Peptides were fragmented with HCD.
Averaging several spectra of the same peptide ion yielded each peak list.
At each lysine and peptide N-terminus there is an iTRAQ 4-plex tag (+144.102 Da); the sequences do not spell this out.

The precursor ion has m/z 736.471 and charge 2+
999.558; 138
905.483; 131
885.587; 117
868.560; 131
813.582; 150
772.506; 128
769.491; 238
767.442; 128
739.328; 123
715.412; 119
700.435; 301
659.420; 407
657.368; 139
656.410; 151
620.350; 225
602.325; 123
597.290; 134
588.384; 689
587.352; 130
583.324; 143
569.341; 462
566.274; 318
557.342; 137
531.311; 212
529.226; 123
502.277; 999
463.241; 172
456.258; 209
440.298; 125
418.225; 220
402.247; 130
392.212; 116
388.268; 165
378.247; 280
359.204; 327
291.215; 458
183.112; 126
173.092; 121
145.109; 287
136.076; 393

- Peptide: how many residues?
  11 residues.

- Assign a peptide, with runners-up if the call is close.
  IESLLIAPISK (confidence 0.99)

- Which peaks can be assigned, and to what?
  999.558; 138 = unknown
905.483; 131 = unknown
885.587; 117 = y(7)
868.560; 131 = y(7)-NH3
813.582; 150 = unknown
772.506; 128 = y(6)
769.491; 238 = unknown
767.442; 128 = unknown
739.328; 123 = unknown
715.412; 119 = unknown
700.435; 301 = b(5)
659.420; 407 = y(5)
657.368; 139 = unknown
656.410; 151 = unknown
620.350; 225 = unknown
602.325; 123 = unknown
597.290; 134 = unknown
588.384; 689 = y(4)
587.352; 130 = b(4)
583.324; 143 = unknown
569.341; 462 = b(4)-H2O
566.274; 318 = unknown
557.342; 137 = unknown
531.311; 212 = unknown
529.226; 123 = unknown
502.277; 999 = unknown
463.241; 172 = unknown
456.258; 209 = b(3)-H2O
440.298; 125 = unknown
418.225; 220 = unknown
402.247; 130 = unknown
392.212; 116 = unknown
388.268; 165 = unknown
378.247; 280 = y(2)
359.204; 327 = unknown
291.215; 458 = y(1)
183.112; 126 = unknown
173.092; 121 = unknown
145.109; 287 = whole tag
136.076; 393 = unknown

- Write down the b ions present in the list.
  b4 and b5.

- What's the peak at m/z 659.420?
  m/z 659.420 is labelled y(5), which refers to the last 5 residues (APISK), charge 1+.

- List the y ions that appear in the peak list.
  y1, y2, y4, y5, y6 and y7.